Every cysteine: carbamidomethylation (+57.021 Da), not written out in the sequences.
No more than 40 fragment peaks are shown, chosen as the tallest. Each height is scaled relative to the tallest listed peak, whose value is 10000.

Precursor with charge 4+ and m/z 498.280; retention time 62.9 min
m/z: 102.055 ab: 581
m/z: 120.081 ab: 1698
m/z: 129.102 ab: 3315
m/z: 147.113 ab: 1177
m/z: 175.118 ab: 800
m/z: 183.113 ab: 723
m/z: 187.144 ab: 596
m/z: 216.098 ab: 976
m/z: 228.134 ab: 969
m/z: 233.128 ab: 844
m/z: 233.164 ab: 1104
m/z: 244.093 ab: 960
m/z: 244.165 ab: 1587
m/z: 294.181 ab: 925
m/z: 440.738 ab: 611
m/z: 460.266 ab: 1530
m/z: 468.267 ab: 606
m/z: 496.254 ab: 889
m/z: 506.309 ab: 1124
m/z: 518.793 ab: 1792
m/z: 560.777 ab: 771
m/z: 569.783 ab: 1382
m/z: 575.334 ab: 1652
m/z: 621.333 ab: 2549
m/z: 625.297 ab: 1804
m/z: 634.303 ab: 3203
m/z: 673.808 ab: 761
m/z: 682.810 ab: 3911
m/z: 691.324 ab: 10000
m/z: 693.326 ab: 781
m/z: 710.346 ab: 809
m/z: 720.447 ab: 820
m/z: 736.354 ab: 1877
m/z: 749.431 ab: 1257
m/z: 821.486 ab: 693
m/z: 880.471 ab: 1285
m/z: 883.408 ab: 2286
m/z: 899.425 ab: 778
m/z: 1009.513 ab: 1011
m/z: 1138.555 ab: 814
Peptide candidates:
1) ELKDQNILTNTGLFQKK (confidence 0.90)
Formula: C88H148N24O28; Explained intensity: 21%; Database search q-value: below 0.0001; Precursor neutral mass: 1989.091 Da; Residues whose order the peaks leave open: E1-I7, G12-K16
Fragment assignments: 102.055 (a_1), 120.081 (F immonium), 129.102 (y_1-H2O), 147.113 (y_1), 468.267 (y_8^2), 518.793 (y_9^2), 575.334 (y_10^2), 710.346 (b_6-H2O), 720.447 (y_6), 821.486 (y_7)
Probable second peptide in the scan: INEEEMKDAFLR (3+, m/z 498.91): 175.118 (y_1), 228.134 (b_2), 506.309 (y_4), 621.333 (y_5), 749.431 (y_6), 880.471 (y_7), 1009.513 (y_8), 1138.555 (y_9)

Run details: Pellets and lyophilized supernatants were lysed in SDS/TEAB, reduced with DTT, alkylated with IAA and trypsin-digested on S-Trap columns. 1D nanoLC-MS/MS ran on a 75 cm C18 column with a 140 min gradient on an Orbitrap Exploris 480, top-15 DDA. The digest was prepared with trypsin. MS/MS on Orbitrap Exploris 480, fragmentation by HCD.